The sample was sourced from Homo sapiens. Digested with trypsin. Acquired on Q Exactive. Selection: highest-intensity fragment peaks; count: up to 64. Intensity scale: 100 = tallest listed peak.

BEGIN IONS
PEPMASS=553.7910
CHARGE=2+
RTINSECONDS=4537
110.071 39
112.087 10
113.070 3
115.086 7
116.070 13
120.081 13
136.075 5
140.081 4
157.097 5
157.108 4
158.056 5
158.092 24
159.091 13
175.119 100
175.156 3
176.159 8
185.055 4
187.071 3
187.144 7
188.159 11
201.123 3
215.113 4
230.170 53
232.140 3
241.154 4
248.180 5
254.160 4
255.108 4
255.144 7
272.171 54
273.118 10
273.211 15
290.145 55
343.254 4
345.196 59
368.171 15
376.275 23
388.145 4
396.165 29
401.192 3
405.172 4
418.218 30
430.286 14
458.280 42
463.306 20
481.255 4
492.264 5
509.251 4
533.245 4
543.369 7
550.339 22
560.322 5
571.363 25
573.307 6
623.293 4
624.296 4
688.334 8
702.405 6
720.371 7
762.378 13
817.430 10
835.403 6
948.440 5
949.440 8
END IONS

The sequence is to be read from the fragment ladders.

In neutral form, the 2+ precursor at m/z 553.7910 has a mass of 1105.567 Da.

Beginning at water plus a proton (19.018), read the y ions from the C-terminus:
y1 175.119: +156.101 = R
y2 290.145: +115.026 = D
y3 405.172: +115.027 = tentatively D
y(n) 762.378: +357.206 = unidentified residues
Last y -> MH+ (whole peptide): 344.20 = D with the terminal +229.16

b series, N-terminal residue first, counted from a proton (1.007):
b1 345.196: +344.189 = D with the terminal +229.16
b2 458.280: +113.084 = L/I
b3 571.363: +113.083 = L/I
b4 702.405: +131.042 = M
b5 817.430: +115.025 = tentatively D
Delta mass, final b ion to full peptide (MH+ minus water): 271.13 = possibly D + R (order not shown)

Sequence with mass gaps: (+229.16)-DLLM<115.025>DR. I and L are not distinguished.

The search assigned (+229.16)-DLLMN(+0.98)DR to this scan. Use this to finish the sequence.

- N(+0.98): calculated 115.027, observed 115.025
Its calculated mass is 1105.564 Da, and the precursor gives 1105.567.

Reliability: confident, 99%
Ion assignments: 175.119 -> y1, 345.196 -> b1, 290.145 -> y2, 230.170 -> whole tag, 458.280 -> b2, 571.363 -> b3, 158.092 -> y1-NH3, 430.286 -> a2, 762.378 -> y6, 817.430 -> b5, 273.118 -> y2-NH3, 112.087 -> immonium R-NH3, 543.369 -> a3, 702.405 -> b4, 388.145 -> y3-NH3, 405.172 -> y3, 157.108 -> y1-H2O